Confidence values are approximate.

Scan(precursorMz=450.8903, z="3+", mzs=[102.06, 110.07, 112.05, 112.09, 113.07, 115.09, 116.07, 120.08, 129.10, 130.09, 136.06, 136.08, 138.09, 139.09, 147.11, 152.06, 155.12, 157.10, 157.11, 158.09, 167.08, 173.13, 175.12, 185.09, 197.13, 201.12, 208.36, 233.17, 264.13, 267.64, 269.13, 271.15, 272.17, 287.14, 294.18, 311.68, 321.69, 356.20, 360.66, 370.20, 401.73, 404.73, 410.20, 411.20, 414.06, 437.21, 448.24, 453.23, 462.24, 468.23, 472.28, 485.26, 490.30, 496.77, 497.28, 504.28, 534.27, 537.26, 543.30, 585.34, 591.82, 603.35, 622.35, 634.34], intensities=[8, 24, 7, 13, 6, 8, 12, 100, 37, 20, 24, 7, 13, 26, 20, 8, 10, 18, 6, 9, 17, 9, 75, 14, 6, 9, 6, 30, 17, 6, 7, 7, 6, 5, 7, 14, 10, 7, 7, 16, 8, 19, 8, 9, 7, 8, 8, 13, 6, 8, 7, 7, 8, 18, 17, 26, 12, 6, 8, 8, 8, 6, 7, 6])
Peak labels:
120.08: imm F
175.12: y1
233.17: a2
404.73: y7-H3PO4++
496.77: y9-H3PO4++
112.09: imm R-NH3
321.69: y5++
158.09: y1-NH3
448.24: y8-H3PO4++
356.20: y6-H3PO4++
537.26: y9-NH3++
157.11: y1-H2O
Interpretation: FLPSPS[Phospho]PVRDR - fairly confident
PTMs: phosphorylation on S6 | Molecular formula: C57H92N17O19P | Calculated mass: 1349.6493 Da | Share of listed intensity explained: 34% | Backbone bonds with an ion: 2 of 10 | Observed mass: 1349.649 Da

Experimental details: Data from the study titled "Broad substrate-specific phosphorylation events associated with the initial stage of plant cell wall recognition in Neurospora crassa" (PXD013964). In terms of species, the sample is from Neurospora crassa. Sample conditions: strain: FGSC 2489; genotype: wild type; medium: Vogel's salts, pre-grown on 2% sucrose; treatment: D-galacturonic acid + L-rhamnose; dose: 1 mM each; time: 2 minute; extract: IMAC phosphopeptide enrichment. Tandem mass spectra were obtained on Q Exactive.